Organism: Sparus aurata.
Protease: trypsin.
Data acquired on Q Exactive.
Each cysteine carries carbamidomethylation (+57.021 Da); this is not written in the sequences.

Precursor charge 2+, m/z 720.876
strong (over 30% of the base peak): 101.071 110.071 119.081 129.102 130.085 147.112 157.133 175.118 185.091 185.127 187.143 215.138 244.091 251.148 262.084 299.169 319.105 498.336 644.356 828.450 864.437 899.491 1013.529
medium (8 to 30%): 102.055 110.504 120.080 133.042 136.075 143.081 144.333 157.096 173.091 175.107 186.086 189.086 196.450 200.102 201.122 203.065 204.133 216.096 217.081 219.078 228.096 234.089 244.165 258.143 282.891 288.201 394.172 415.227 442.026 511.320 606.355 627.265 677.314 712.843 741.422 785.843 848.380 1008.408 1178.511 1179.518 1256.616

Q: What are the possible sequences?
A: LANENASNEPILR - secure

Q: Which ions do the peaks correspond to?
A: {"175.118": "y1", "288.201": "y2", "498.336": "y4", "741.422": "y6", "828.450": "y7", "899.491": "y8", "1013.529": "y9", "1256.616": "y11", "185.127": "b2", "299.169": "b3", "157.133": "a2", "102.055": "immonium E"}

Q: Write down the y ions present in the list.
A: y1, y2, y4, y6, y7, y8, y9 and y11.

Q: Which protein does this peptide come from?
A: KAT8 regulatory NSL complex subunit 3 (KANSL3, A0A671UPJ8), residues 154 to 166.